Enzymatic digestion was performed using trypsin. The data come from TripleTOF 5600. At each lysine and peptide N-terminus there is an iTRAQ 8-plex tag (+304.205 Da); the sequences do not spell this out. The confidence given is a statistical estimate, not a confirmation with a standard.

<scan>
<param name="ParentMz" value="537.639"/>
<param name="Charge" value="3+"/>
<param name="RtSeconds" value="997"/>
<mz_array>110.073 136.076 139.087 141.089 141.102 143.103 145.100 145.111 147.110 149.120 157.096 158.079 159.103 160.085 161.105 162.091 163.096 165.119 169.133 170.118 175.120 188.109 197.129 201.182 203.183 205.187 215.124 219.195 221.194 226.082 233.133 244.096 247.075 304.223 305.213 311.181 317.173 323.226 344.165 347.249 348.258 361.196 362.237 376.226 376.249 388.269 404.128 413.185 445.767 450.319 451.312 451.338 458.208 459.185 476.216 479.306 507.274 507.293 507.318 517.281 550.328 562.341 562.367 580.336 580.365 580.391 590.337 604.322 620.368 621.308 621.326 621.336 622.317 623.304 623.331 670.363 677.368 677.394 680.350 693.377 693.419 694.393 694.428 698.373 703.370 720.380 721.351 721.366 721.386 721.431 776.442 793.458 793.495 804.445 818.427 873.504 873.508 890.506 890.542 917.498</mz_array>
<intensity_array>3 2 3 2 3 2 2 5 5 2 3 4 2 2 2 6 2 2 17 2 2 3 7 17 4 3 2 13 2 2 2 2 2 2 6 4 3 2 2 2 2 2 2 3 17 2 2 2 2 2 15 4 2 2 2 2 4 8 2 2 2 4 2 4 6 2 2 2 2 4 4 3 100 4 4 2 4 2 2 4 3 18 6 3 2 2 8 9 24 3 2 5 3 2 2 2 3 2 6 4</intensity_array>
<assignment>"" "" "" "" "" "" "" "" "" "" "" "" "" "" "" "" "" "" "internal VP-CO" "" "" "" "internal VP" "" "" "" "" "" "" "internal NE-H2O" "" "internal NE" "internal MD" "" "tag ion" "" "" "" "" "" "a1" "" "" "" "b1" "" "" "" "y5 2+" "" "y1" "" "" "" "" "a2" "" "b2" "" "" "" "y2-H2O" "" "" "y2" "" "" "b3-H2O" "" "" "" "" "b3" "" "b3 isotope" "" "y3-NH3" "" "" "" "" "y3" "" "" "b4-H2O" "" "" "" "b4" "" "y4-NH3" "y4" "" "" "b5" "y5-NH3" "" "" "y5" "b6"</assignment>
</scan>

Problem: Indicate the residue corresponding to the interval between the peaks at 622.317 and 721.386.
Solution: They sit 99.069 apart, and that matches valine (V) (residue mass 99.068).

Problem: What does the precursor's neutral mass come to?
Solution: 1609.895 Da, where the mass equals 3 times (m/z − 1.00728).

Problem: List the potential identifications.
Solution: AMDVPVNEK - 99%

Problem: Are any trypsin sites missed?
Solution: No missed cleavages.